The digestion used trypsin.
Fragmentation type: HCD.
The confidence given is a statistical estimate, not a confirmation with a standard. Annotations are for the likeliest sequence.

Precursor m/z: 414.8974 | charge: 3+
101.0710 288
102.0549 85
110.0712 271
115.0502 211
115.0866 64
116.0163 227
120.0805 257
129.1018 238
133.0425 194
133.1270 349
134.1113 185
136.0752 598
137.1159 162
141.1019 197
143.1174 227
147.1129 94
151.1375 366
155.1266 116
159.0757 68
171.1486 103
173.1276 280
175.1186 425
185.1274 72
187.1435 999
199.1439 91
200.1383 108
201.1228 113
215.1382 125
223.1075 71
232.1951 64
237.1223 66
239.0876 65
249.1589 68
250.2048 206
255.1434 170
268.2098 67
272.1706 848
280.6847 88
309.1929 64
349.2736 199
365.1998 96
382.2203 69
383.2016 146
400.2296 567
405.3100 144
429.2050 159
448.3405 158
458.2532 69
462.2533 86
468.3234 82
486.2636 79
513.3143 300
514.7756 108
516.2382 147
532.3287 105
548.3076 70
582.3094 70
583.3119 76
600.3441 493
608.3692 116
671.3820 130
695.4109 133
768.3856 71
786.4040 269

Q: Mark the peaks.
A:
175.1186	y1 +R
272.1706	y2 +P
400.2296	y3 +Q
513.3143	y4 +L
600.3441	y5 +S
671.3820	y6 +A
786.4040	y7 +D
115.0502	b1 +[Carbamyl]-A
486.2636	b9²⁺
255.1434	y2-NH3
382.2203	y3-H2O
383.2016	y3-NH3
583.3119	y5-NH3
101.0710	imm. Q

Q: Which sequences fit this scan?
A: {"[Carbamyl]-ATIKDASLQPR": 0.99}

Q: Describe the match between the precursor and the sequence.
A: m/z (calc) = 414.8982; error = -2.0 ppm.

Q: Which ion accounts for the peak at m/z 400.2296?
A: m/z 400.2296 is y3: the last 3 residues (QPR), charge 1+.

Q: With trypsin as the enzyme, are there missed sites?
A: The missed-cleavage count is 1, with no cut after K4.

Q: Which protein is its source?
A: E3 ubiquitin-protein ligase RNF114 (RNF114, Q9Y508), residues 123 to 133.